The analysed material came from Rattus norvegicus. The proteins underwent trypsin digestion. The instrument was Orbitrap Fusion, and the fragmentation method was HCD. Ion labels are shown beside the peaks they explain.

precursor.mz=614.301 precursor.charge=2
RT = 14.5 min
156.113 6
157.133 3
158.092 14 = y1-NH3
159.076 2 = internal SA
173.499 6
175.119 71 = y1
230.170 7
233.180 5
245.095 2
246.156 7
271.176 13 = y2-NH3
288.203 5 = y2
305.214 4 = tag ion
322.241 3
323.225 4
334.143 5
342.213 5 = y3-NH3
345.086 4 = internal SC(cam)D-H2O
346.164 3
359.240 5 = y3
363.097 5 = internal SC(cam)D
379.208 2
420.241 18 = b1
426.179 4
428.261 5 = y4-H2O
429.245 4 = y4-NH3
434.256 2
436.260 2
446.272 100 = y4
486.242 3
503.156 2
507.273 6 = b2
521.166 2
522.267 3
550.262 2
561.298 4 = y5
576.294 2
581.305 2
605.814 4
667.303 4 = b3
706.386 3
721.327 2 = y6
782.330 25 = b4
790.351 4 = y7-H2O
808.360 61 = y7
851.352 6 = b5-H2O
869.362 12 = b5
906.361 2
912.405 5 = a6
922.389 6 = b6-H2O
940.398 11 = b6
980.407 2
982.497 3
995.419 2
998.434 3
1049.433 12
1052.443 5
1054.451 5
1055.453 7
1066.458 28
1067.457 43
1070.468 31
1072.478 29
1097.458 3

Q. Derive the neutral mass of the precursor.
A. A neutral mass of 1226.587 Da follows from (m/z − 1.00728) × 2.

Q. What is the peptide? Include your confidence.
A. (tmtpro)-DSC(cam)DSALR
Confidence in the match: confident

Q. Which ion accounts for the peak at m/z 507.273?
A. Peak at m/z 507.273, assigned b2: the first 2 residues (DS), charge 1+.

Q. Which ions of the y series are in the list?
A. y1, y2, y3, y4, y5, y6 and y7.

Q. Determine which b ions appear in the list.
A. b1, b2, b3, b4, b5 and b6.